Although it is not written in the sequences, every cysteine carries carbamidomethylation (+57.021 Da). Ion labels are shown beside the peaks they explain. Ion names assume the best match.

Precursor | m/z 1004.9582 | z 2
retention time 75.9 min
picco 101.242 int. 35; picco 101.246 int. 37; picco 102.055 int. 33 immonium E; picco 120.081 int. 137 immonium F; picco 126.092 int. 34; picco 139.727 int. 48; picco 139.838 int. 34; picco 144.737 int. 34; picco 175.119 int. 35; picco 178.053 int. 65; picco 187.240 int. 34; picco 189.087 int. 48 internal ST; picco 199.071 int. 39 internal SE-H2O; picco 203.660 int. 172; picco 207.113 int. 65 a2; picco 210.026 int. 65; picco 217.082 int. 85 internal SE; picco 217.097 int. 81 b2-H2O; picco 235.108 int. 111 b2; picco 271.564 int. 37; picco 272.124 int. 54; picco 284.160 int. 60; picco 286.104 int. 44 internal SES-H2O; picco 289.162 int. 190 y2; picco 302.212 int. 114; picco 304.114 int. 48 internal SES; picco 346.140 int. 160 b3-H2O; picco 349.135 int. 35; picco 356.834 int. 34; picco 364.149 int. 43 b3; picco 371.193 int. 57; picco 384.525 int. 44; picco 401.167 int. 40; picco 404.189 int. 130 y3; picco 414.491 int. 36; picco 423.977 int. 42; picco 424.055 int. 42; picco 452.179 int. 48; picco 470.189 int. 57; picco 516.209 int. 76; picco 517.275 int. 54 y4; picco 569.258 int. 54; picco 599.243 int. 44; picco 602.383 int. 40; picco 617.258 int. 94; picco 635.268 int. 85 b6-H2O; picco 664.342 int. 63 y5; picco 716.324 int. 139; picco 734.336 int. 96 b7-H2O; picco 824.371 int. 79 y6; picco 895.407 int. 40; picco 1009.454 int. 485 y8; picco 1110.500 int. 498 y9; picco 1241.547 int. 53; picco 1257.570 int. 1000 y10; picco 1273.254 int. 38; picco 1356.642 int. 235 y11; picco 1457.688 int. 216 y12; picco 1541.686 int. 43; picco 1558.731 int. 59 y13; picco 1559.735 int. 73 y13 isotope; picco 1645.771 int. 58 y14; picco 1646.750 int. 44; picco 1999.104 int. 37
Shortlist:
* FSESTTVFTGQCFIDRN, high, 99%
Chemical formula: C87H129N23O30S
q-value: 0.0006
Species: Gallus gallus
Specificity: one end was not made by the enzyme
Residues the ladder does not order: F1-S2, G10-Q11, R16-N17

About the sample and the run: Sample organism: Homo sapiens. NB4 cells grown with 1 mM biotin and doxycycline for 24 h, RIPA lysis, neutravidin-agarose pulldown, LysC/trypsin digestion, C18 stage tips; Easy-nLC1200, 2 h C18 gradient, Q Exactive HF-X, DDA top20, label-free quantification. Sample details: strain: NB4; material: cells; extract: neutravidin pulldown of biotinylated proteins; method: BioID, label-free DDA, Q Exactive HF-X. The digesting enzyme was trypsin. How were the ions fragmented? By HCD.